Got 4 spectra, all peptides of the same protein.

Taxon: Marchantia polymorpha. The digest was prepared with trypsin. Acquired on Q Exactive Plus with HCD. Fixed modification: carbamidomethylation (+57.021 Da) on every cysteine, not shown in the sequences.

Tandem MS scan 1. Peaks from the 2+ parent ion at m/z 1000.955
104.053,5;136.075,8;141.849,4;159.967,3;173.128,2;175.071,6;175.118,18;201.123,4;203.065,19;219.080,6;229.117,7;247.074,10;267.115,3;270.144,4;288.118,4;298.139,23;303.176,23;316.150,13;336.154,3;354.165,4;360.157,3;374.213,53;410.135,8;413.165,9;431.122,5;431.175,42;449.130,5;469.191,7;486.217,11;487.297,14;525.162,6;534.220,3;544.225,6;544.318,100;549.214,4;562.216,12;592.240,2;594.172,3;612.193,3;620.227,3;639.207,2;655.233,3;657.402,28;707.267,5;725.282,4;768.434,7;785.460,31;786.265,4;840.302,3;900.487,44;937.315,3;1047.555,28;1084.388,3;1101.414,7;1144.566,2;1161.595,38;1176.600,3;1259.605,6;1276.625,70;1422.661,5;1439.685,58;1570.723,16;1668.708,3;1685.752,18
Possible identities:
* DSIDMYDNFDQIGLAQR (prob. 99%)
Peak assignments:
  104.053 M immonium
  136.075 Y immonium
  173.128 internal SI-CO
  175.071 a2
  175.118 y1
  201.123 internal SI
  203.065 b2
  219.080 internal DM-CO
  229.117 internal ID
  247.074 internal DM
  298.139 b3-H2O
  303.176 y2
  316.150 b3
  360.157 internal IDM
  374.213 y3
  410.135 internal DMY
  413.165 b4-H2O
  431.175 b4
  487.297 y4
  525.162 internal DMYD
  534.220 a5
  544.318 y5
  562.216 b5
  657.402 y6
  707.267 b6-H2O
  725.282 b6
  768.434 y7-NH3
  785.460 y7
  840.302 b7
  900.487 y8
  937.315 b8-NH3
  1047.555 y9
  1084.388 b9-NH3
  1101.414 b9
  1144.566 y10-NH3
  1161.595 y10
  1259.605 y11-NH3
  1276.625 y11
  1422.661 y12-NH3
  1439.685 y12
  1570.723 y13
  1685.752 y14

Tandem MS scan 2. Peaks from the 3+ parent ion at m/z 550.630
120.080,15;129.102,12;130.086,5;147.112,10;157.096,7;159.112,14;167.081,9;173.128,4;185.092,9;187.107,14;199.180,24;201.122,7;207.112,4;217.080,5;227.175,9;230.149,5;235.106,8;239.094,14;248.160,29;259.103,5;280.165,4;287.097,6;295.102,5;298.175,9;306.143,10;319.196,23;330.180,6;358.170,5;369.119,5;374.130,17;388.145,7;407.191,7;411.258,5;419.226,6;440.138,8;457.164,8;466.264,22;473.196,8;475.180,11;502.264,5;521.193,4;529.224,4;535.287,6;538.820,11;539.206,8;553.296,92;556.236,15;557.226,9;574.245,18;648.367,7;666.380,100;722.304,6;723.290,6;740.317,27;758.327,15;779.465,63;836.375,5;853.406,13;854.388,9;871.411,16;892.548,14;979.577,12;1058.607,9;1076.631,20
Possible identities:
* VSGNDTPSILISFATK (prob. 99%)
Peak assignments:
  120.080 F immonium
  129.102 y1-H2O
  130.086 y1-NH3
  147.112 y1
  157.096 internal PS-CO
  159.112 a2
  167.081 internal PS-H2O
  173.128 internal SI-CO
  185.092 internal PS
  187.107 b2
  199.180 internal IL-CO
  201.122 internal SI
  207.112 internal SF-CO
  217.080 internal DT
  227.175 internal IL
  230.149 y2-H2O
  235.106 internal SF
  248.160 y2
  259.103 internal SGN
  280.165 internal PSI-H2O
  287.097 internal GND
  298.175 internal PSI
  306.143 internal SFA
  319.196 y3
  358.170 b4
  374.130 internal SGND
  388.145 internal GNDT
  407.191 internal SFAT
  411.258 internal PSIL
  419.226 internal ISFA
  466.264 y4
  473.196 b5
  535.287 y5-H2O
  538.820 y10++
  553.296 y5
  556.236 b6-H2O
  574.245 b6
  648.367 y6-H2O
  666.380 y6
  740.317 b8-H2O
  758.327 b8
  779.465 y7
  853.406 b9-H2O
  854.388 b9-NH3
  871.411 b9
  892.548 y8
  979.577 y9
  1076.631 y10

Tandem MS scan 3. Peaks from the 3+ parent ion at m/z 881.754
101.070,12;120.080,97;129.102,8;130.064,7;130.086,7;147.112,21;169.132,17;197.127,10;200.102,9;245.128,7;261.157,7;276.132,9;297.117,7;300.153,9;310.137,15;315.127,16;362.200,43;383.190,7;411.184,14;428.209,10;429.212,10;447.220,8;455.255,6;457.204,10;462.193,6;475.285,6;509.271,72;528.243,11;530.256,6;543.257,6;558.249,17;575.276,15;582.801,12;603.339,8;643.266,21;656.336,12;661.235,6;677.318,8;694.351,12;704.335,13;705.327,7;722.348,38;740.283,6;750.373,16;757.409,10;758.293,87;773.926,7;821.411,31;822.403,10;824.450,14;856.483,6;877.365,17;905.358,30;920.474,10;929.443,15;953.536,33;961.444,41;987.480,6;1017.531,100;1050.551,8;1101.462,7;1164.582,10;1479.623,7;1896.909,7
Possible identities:
* QADLFFPPDFADDFPVAM(ox)QISQK (prob. 99%)
Peak assignments:
  101.070 a1
  120.080 F immonium
  129.102 y1-H2O
  130.086 y1-NH3
  147.112 y1
  169.132 internal PV-CO
  197.127 internal PV
  200.102 b2
  245.128 internal FP
  261.157 internal LF
  297.117 b3-H2O
  300.153 internal ADL
  310.137 internal PPD
  315.127 b3
  362.200 y3
  411.184 b4-NH3
  428.209 b4
  447.220 internal ADLF
  457.204 internal FPPD
  475.285 y4
  509.271 y9++
  528.243 internal PPDFA
  543.257 internal PVAM(ox)Q
  558.249 b5-NH3
  575.276 b5
  582.801 y10++
  603.339 y5
  643.266 internal PPDFAD
  656.336 internal PVAM(ox)QI
  661.235 internal PDFADD
  694.351 a6
  704.335 b6-H2O
  722.348 b6
  750.373 y6
  757.409 y7-CH4SO
  821.411 y7
  856.483 y8-CH4SO
  920.474 y8
  929.443 y17-CH4SO++
  953.536 y9-CH4SO
  961.444 y17++
  1017.531 y9
  1164.582 y10
  1479.623 b13

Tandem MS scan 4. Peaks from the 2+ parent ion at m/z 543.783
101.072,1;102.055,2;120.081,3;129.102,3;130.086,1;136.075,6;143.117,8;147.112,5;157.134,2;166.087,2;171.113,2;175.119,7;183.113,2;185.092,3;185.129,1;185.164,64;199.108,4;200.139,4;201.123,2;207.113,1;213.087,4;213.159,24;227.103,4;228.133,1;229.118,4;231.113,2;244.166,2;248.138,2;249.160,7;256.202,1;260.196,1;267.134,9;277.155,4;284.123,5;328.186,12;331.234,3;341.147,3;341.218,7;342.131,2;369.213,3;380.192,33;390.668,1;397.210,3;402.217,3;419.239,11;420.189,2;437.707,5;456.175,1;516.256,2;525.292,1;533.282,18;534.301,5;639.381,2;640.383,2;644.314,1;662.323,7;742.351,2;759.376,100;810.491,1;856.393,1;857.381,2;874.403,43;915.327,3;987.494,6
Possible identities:
* VLDPENPFR (prob. 99%)
Peak assignments:
  102.055 E immonium
  120.081 F immonium
  175.119 y1
  185.092 internal DP-CO
  185.164 a2
  199.108 internal PE-CO
  201.123 internal LD-CO
  213.087 internal DP
  213.159 b2
  227.103 internal PE
  229.118 internal LD
  328.186 b3
  341.147 internal PEN
  342.131 internal DPE
  380.192 y6++
  402.217 y3-NH3
  419.239 y3
  437.707 y7++
  456.175 internal DPEN
  516.256 y4-NH3
  533.282 y4
  644.314 y5-H2O
  662.323 y5
  742.351 y6-NH3
  759.376 y6
  856.393 y7-H2O
  857.381 y7-NH3
  874.403 y7
  987.494 y8

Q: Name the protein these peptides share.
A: Clathrin heavy chain (AXG93_2402s1260, A0A176VTJ1).